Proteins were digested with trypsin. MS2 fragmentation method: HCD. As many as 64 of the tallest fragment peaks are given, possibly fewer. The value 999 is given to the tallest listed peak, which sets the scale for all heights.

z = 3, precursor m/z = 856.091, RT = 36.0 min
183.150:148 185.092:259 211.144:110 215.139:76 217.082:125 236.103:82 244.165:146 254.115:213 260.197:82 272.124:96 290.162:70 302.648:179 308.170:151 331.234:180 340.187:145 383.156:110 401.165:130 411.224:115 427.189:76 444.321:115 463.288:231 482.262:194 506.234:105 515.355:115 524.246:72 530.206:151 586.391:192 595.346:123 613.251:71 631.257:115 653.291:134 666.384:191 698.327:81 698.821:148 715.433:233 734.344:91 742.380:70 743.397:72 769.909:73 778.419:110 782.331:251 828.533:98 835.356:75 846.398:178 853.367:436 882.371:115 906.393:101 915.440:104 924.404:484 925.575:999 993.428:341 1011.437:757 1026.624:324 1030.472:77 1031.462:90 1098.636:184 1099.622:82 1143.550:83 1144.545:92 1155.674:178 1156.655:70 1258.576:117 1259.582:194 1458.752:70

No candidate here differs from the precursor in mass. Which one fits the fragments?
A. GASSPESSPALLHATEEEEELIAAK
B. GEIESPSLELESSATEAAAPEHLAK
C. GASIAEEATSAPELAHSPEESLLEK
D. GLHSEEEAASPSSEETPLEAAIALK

GLHSEEEAASPSSEETPLEAAIALK (D). b and y ions with a match: 1 for A, 1 for B, 0 for C and 21 for D.

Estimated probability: 99%
What each peak is:
y2: 260.197
y3: 331.234
y4: 444.321
y5: 515.355
y6: 586.391
y7: 715.433
y8: 828.533
y9: 925.575
y9 2+: 463.288
y10: 1026.624
y11: 1155.674
y14: 1458.752
y15 2+: 778.419
b3: 308.170
b5: 524.246
b6: 653.291
b7: 782.331
b8: 853.367
b8 2+: 427.189
b9: 924.404
b10: 1011.437
y15-NH3 2+: 769.909
b3-H2O: 290.162
b5-H2O: 506.234
b8-H2O: 835.356
b9-H2O: 906.393
b10-H2O: 993.428
internal PL-CO: 183.150
internal SP: 185.092
internal PL: 211.144
internal SE: 217.082
internal EAA-H2O: 254.115
internal EAA: 272.124
internal PLE: 340.187
internal EEAA: 401.165
internal PLEA: 411.224
internal PLEAA: 482.262
internal PSSEE: 530.206
internal PLEAAI: 595.346
internal PSSEET: 631.257